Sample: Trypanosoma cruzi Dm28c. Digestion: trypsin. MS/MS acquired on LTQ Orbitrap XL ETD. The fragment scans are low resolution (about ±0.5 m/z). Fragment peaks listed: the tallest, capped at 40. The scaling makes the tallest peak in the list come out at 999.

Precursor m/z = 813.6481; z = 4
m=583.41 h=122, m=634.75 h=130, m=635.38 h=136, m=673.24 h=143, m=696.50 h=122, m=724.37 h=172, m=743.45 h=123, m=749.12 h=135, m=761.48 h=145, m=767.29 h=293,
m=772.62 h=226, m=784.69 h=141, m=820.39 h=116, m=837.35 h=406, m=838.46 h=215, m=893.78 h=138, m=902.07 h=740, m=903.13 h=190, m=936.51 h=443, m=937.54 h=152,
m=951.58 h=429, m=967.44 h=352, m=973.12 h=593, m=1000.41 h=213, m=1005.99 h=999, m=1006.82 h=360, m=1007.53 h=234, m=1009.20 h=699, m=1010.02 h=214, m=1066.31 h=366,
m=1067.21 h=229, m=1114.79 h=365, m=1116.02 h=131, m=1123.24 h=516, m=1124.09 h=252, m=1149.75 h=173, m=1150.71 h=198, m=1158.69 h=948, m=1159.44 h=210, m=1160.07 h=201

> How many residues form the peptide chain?
28 residues in total.

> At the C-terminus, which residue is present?
R = arginine.

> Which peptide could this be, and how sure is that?
VHVGSEDLVANNDVC[Carbamidomethyl]QHVIVVEEYDKQR (99%)

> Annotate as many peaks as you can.
583.41: y9²⁺ | 673.24: y16³⁺ | 724.37: b7 | 820.39: y6-H2O or b8-NH3 | 837.35: b8 | 902.07: y14²⁺ | 936.51: b9 | 937.54: b9 13C | 951.58: y15²⁺ | 967.44: y7 | 973.12: y25³⁺ | 1005.99: y26³⁺ | 1007.53: b10 | 1009.20: y16²⁺ | 1066.31: y17²⁺ | 1123.24: y18²⁺ | 1149.75: y19-H2O²⁺ | 1158.69: y19²⁺